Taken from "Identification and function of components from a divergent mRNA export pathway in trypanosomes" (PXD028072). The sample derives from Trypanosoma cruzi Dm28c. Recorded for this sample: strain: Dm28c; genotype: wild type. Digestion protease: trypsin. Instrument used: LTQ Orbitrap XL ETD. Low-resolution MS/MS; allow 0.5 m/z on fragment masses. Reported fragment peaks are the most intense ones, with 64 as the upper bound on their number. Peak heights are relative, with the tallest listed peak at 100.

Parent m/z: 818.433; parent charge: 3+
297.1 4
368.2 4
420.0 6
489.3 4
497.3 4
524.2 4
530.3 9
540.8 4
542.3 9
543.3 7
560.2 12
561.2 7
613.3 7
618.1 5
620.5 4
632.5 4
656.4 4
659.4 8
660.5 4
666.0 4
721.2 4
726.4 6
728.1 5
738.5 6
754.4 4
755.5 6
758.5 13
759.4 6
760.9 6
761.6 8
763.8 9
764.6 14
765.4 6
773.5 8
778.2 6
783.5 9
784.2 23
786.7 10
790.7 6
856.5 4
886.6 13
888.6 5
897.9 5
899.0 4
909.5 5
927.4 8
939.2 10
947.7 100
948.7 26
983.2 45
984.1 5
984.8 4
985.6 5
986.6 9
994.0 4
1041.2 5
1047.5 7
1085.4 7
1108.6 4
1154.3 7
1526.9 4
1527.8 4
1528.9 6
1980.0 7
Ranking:
1) GDTSKAPAQAPTEDVVKVEGVVQK [very high]
Backbone bonds with an ion: 10 of 23
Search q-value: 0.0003
Taxon: Trypanosoma cruzi
Neutral mass: 2452.277 Da
Residues whose order the peaks leave open: G1-K5, P7-Q9, P11-V15, G20-Q23
What each peak is:
530.3 → y5
659.4 → y6
758.5 → y7
886.6 → y8
985.6 → y9
1526.9 → y14
763.8 → y14++
947.7 → y18++
983.2 → y19++
489.3 → b5
560.2 → b6
856.5 → b9
927.4 → b10
784.2 → b16++
897.9 → b18++
1154.3 → b23++
542.3 → b6-H2O
909.5 → b10-H2O
1108.6 → b12-NH3
660.5 → y6 13C
759.4 → y7 13C
1527.8 → y14 13C